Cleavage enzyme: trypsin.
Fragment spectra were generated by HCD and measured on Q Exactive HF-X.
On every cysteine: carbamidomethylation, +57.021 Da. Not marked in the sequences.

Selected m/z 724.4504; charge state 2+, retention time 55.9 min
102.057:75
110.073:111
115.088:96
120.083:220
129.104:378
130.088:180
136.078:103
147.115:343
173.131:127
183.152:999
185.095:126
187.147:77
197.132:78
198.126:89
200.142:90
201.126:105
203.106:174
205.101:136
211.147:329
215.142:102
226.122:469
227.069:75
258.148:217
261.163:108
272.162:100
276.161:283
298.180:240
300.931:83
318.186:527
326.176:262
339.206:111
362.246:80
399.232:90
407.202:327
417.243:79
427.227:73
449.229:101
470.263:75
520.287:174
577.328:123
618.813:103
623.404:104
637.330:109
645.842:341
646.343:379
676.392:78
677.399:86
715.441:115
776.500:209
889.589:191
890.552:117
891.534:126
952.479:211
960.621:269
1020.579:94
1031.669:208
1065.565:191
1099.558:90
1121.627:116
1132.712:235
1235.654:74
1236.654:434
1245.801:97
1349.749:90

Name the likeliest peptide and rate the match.
1. TTLTAAITTVLSKK, high

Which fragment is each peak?
129.104  y1-H2O
130.088  y1-NH3
147.115  y1
185.095  b2-H2O
203.106  b2
298.180  b3-H2O
362.246  y3
399.232  b4-H2O
417.243  b4
470.263  b5-H2O
623.404  y12²⁺
715.441  precursor-H2O²⁺
776.500  y7
889.589  y8
960.621  y9
1031.669  y10
1132.712  y11
1245.801  y12